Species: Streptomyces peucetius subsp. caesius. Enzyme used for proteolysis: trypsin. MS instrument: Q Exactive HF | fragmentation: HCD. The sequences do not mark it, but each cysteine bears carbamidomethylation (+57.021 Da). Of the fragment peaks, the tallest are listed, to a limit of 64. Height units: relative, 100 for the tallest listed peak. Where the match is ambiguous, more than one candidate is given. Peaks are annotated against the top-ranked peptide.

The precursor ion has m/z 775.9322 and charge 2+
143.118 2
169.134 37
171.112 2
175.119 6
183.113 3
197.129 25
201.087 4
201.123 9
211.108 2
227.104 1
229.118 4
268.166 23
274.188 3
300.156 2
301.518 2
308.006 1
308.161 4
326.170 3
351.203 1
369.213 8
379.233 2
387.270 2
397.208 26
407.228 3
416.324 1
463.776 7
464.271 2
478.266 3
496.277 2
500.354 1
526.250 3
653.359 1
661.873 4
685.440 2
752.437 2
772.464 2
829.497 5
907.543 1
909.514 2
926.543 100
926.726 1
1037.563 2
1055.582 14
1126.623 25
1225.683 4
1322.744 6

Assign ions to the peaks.
175.12 y1 | 274.19 y2 | 387.27 y3 | 500.35 y4 | 685.44 y6 | 772.46 y7 | 829.50 y8 | 926.54 y9 | 463.78 y9++ | 1055.58 y10 | 1126.62 y11 | 1225.68 y12 | 1322.74 y13 | 661.87 y13++ | 229.12 b2 | 326.17 b3 | 496.28 b5 | 909.51 y9-NH3 | 1037.56 y10-H2O | 653.36 y13-NH3++ | 211.11 b2-H2O | 308.16 b3-H2O | 407.23 b4-H2O | 478.27 b5-H2O | 201.12 a2 | 143.12 int(VA-CO) | 169.13 int(VP-CO) | 171.11 int(VA) | 197.13 int(VP) | 201.09 int(AE) | 227.10 int(EP) | 268.17 int(PVA) | 300.16 int(VAE) | 397.21 int(PVAE)

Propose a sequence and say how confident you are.
EVPVAEPGSGQILVR (confidence 99%)